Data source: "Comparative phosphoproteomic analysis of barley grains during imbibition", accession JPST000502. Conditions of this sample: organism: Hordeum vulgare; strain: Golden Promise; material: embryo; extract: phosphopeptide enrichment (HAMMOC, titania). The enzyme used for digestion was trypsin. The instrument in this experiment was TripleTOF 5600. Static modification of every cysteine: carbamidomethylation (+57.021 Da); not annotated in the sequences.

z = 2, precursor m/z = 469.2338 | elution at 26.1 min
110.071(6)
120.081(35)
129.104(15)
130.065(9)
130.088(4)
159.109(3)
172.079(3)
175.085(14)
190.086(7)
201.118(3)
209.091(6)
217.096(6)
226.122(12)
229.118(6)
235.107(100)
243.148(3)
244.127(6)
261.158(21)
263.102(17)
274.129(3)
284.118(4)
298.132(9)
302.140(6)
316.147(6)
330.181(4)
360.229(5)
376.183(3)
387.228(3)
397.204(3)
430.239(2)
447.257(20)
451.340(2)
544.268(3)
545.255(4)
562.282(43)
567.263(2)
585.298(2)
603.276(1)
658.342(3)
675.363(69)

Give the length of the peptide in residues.
It contains 8 residues.

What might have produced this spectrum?
1) DFLDSVNK, probability 99%

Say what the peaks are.
261.158: y2
360.229: y3
447.257: y4
562.282: y5
675.363: y6
263.102: b2
376.183: b3
129.104: y1-H2O
130.088: y1-NH3
244.127: y2-NH3
544.268: y5-H2O
545.255: y5-NH3
658.342: y6-NH3
235.107: a2
229.118: LD internal
316.147: LDS internal
120.081: imm(F)

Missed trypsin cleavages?
No missed cleavages.

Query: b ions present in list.
b2 and b3.